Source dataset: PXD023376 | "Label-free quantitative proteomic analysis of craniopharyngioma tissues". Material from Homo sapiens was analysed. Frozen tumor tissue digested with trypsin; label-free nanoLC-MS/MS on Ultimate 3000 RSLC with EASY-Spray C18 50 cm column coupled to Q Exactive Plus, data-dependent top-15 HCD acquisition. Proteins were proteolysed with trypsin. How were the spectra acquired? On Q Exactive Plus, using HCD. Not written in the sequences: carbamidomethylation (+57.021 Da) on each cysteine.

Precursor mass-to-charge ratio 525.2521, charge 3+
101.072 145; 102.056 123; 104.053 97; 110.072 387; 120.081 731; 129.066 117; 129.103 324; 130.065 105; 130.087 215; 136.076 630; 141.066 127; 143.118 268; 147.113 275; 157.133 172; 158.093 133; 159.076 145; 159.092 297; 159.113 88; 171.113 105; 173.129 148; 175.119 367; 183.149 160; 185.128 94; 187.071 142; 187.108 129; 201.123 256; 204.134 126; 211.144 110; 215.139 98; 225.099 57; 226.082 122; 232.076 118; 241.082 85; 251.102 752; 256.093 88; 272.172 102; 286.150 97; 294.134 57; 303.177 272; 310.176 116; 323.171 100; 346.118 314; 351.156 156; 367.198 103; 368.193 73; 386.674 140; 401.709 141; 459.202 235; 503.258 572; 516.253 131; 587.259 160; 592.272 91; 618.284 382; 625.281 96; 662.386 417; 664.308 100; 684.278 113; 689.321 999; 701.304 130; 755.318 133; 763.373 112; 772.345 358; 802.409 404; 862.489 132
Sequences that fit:
1) CANLQNAIADAEQR, probability 0.99
PTMs: only the fixed ones
Formula: C62H104N22O24S
Theoretical neutral mass: 1572.7315 Da
Share of listed intensity explained: 38%
Bonds covered: 11 of 13
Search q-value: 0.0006
Organism: Homo sapiens
Neutral mass: 1572.734 Da
Peptide ends: one end was not made by the enzyme
Stretches of unproven order: C1-A2, A11-E12
Peak identities:
101.072 145 <imm Q>; 102.056 123 <imm E>; 104.053 97 <?>; 110.072 387 <?>; 120.081 731 <?>; 129.066 117 <?>; 129.103 324 <?>; 130.065 105 <?>; 130.087 215 <?>; 136.076 630 <?>; 141.066 127 <?>; 143.118 268 <?>; 147.113 275 <?>; 157.133 172 <?>; 158.093 133 <y1-NH3>; 159.076 145 <?>; 159.092 297 <?>; 159.113 88 <?>; 171.113 105 <?>; 173.129 148 <?>; 175.119 367 <y1>; 183.149 160 <?>; 185.128 94 <?>; 187.071 142 <?>; 187.108 129 <?>; 201.123 256 <?>; 204.134 126 <?>; 211.144 110 <?>; 215.139 98 <?>; 225.099 57 <?>; 226.082 122 <?>; 232.076 118 <b2>; 241.082 85 <?>; 251.102 752 <?>; 256.093 88 <?>; 272.172 102 <?>; 286.150 97 <y2-NH3>; 294.134 57 <?>; 303.177 272 <y2>; 310.176 116 <?>; 323.171 100 <?>; 346.118 314 <b3>; 351.156 156 <?>; 367.198 103 <?>; 368.193 73 <?>; 386.674 140 <?>; 401.709 141 <y7^2>; 459.202 235 <b4>; 503.258 572 <y4>; 516.253 131 <?>; 587.259 160 <b5>; 592.272 91 <?>; 618.284 382 <y5>; 625.281 96 <?>; 662.386 417 <?>; 664.308 100 <?>; 684.278 113 <b6-NH3>; 689.321 999 <y6>; 701.304 130 <b6>; 755.318 133 <b7-NH3>; 763.373 112 <?>; 772.345 358 <b7>; 802.409 404 <y7>; 862.489 132 <?>